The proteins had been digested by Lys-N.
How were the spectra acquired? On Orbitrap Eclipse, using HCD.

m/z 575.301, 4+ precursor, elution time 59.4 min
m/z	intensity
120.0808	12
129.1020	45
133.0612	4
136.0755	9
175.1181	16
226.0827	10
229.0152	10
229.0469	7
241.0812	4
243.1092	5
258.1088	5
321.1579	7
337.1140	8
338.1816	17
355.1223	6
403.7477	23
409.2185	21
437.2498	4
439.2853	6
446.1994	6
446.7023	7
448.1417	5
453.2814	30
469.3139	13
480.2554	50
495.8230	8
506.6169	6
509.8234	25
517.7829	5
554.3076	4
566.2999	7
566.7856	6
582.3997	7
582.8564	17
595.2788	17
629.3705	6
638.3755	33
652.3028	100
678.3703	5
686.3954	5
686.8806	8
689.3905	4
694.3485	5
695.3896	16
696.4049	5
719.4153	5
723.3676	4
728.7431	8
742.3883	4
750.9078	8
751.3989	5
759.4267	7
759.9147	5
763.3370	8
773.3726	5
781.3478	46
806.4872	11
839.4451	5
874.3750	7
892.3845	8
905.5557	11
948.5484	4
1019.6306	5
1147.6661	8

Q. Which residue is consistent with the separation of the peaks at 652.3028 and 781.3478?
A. Observed 129.0450, residue mass 129.0426, matched to glutamate (E).

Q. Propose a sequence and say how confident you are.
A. KAVGLISHVLEQNQEGDAAYR 99%

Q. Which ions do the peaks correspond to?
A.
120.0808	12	unassigned
129.1020	45	unassigned
133.0612	4	unassigned
136.0755	9	immonium Y
175.1181	16	y(1)+
226.0827	10	unassigned
229.0152	10	unassigned
229.0469	7	unassigned
241.0812	4	unassigned
243.1092	5	int QN
258.1088	5	int EQ
321.1579	7	y(2)-NH3+
337.1140	8	unassigned
338.1816	17	y(2)+
355.1223	6	unassigned
403.7477	23	b(8)++
409.2185	21	y(3)+
437.2498	4	int ISHV
439.2853	6	unassigned
446.1994	6	y(8)-H2O++
446.7023	7	y(8)-H2O++ 13C
448.1417	5	unassigned
453.2814	30	b(9)++
469.3139	13	b(5)+
480.2554	50	y(4)+
495.8230	8	unassigned
506.6169	6	b(14)+++
509.8234	25	b(10)++
517.7829	5	unassigned
554.3076	4	unassigned
566.2999	7	unassigned
566.7856	6	unassigned
582.3997	7	b(6)+
582.8564	17	unassigned
595.2788	17	y(5)+
629.3705	6	b(12)-H2O++
638.3755	33	b(12)++
652.3028	100	y(6)+
678.3703	5	unassigned
686.3954	5	b(13)-H2O++
686.8806	8	b(13)-NH3++
689.3905	4	unassigned
694.3485	5	unassigned
695.3896	16	b(13)++
696.4049	5	unassigned
719.4153	5	unassigned
723.3676	4	unassigned
728.7431	8	unassigned
742.3883	4	unassigned
750.9078	8	b(14)-NH3++
751.3989	5	unassigned
759.4267	7	b(14)++
759.9147	5	unassigned
763.3370	8	y(7)-H2O+
773.3726	5	unassigned
781.3478	46	y(7)+
806.4872	11	b(8)+
839.4451	5	unassigned
874.3750	7	unassigned
892.3845	8	y(8)-NH3+
905.5557	11	b(9)+
948.5484	4	unassigned
1019.6306	5	unassigned
1147.6661	8	unassigned

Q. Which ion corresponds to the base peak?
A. That's y(6)+ at m/z 652.3028, in other words the last 6 residues (GDAAYR), charge 1+.

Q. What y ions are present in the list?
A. y1, y2, y3, y4, y5, y6 and y7.

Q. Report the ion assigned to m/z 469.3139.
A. m/z: 469.3139 | Ion: b(5)+ | Description: the first 5 residues (KAVGL), charge 1+